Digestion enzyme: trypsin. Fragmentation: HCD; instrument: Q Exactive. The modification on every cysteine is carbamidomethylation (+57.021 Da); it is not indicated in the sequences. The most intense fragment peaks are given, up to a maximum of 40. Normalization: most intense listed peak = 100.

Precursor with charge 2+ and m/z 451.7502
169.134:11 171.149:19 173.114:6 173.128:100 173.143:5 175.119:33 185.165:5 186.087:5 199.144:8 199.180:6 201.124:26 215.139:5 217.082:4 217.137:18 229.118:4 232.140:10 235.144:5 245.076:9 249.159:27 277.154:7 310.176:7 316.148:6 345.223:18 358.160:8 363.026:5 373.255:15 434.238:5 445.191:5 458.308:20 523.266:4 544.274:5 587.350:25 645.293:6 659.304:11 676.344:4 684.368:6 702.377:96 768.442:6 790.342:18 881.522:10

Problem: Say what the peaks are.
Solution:
173.128	a2
175.119	y1
201.124	b2
217.082	int. DE-CO
229.118	int. LD
232.140	y2
245.076	int. DE
316.148	b3
345.223	y3
358.160	int. LDE
445.191	b4
458.308	y4
587.350	y5
684.368	y6-H2O
702.377	y6

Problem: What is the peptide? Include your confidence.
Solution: SLDEIIGR
Certainty: 99%
Not ruled out: none